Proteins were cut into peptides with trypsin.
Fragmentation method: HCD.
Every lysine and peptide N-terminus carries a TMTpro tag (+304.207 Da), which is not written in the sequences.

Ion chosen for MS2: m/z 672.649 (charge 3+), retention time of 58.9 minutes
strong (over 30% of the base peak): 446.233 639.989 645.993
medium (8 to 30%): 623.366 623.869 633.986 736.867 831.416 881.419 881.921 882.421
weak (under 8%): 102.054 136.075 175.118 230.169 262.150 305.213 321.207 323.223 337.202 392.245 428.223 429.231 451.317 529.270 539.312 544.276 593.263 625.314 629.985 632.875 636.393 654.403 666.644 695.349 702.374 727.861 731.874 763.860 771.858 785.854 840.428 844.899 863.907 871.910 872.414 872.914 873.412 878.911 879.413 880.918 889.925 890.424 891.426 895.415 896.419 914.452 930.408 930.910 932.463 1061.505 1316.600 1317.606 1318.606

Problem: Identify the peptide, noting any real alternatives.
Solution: SFYETETART[Phospho]PSSR
Estimated confidence: very high

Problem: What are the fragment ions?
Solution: 102.05: imm E, 136.08: imm Y, 175.12: y(1), 262.15: y(2), 305.21: tag ion, 392.25: b(1), 428.22: y(4)-H2O, 429.23: y(8)-H3PO4++, 446.23: y(4), 529.27: y(5)-H3PO4, 539.31: b(2), 544.28: y(10)-H3PO4++, 593.26: y(10)++, 639.99: precursor-H3PO4+++, 666.64: precursor-H2O+++, 695.35: b(9)++, 702.37: b(3), 736.87: b(10)-H3PO4++, 763.86: y(13)-H3PO4++, 785.85: b(10)++, 831.42: b(4), 914.45: b(5)-H2O, 932.46: b(5), 1061.51: b(6)